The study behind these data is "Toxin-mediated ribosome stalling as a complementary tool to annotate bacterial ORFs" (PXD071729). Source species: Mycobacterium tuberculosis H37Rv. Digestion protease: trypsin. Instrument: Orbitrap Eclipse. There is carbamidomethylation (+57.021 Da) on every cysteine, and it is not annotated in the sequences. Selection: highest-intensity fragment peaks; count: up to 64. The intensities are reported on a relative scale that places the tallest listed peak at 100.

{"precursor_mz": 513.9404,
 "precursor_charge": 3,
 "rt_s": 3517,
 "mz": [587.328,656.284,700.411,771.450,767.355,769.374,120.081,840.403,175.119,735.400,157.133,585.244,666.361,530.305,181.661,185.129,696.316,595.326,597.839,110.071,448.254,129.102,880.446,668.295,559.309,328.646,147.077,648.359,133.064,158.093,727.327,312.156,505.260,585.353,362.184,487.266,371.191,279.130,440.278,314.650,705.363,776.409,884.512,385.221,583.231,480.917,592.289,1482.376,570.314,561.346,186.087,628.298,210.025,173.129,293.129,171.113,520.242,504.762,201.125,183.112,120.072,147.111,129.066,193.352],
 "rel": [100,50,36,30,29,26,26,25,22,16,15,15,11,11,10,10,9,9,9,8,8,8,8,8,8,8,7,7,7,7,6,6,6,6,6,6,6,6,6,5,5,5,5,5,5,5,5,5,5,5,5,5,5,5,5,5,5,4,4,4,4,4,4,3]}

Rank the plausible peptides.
{"M[Oxidation]THQAAIALGQNLR": "very high"}

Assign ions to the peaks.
[(110.071, "H immonium"), (157.133, "internal-AI-CO"), (158.093, "y1-NH3"), (171.113, "internal-LG"), (175.119, "y1"), (185.129, "internal-AI"), (186.087, "internal-GQ"), (293.129, "b5(2+)"), (328.646, "b6(2+)"), (385.221, "y3-NH3"), (530.305, "y4"), (585.244, "b5"), (587.328, "y5"), (592.289, "b6-CH4SO"), (656.284, "b6"), (700.411, "y6"), (769.374, "b7"), (771.450, "y7"), (776.409, "b8-CH4SO"), (840.403, "b8")]

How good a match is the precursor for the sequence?
We calculate m/z 513.9402, so the error is +0.4 ppm.

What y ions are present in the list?
y1, y4, y5, y6 and y7.